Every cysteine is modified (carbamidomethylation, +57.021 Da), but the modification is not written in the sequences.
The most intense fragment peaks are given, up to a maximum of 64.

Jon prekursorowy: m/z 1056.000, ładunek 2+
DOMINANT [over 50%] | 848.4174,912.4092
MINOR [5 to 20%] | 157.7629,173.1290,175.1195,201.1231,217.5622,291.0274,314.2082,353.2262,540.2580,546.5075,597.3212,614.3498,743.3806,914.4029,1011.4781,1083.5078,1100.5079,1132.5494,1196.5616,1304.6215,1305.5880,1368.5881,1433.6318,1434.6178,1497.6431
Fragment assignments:
912.4092  y7
175.1195  y1
201.1231  b2
614.3498  b6
1497.6431  y13
540.2580  y4
173.1290  a2
1368.5881  y12
1100.5079  b11
1011.4781  y8
1083.5078  b11-NH3
1196.5616  y10
314.2082  b3
597.3212  b6-NH3
743.3806  b7
Proposed sequence: SLLSNVEGDNAVPM(ox)QHNNR - 0.90 or SLLSNVEGDNAVP(ox)MQHNNR - 0.05
Localization is not certain.
Mods: oxidation on M14
Backbone bonds with an ion: 9 of 18
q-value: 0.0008
From protein: Carbonic anhydrase 1 (CA1, P00915)
Species: Homo sapiens
Precursor neutral mass: 2109.985 Da

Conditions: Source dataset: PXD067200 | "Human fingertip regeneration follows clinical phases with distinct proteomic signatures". Sample: Homo sapiens. Sample conditions: material: wound fluid; clinical group: fingertip amputation wound; treatment: silicone finger cap. Proteins were subjected to digestion with trypsin. Instrument: Q Exactive HF.